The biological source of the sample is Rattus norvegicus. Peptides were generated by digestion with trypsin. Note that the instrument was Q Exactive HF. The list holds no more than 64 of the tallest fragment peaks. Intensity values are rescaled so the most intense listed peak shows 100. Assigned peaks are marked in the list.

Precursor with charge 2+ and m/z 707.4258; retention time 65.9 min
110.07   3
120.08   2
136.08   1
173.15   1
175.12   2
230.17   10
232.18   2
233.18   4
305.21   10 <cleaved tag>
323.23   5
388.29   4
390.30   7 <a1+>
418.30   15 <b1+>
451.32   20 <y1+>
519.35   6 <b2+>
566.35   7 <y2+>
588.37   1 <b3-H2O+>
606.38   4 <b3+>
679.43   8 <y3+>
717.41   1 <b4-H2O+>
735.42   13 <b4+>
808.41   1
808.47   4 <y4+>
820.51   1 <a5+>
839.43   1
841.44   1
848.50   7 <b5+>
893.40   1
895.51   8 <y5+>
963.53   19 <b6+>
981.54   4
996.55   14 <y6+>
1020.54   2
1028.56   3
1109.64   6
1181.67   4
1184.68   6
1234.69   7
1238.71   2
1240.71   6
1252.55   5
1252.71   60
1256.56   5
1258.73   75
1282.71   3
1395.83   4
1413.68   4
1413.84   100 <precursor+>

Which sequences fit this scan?
1. (+304.21)-LTSELDK(+304.21)	99%

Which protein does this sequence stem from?
Serine/threonine-protein kinase MRCK alpha (Cdc42bpa, O54874), residues 779 to 785 (shared; other genes: 1).

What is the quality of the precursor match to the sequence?
Against the calculated m/z of 707.4259, the error is -0.1 ppm.

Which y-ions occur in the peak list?
y1, y2, y3, y4, y5 and y6.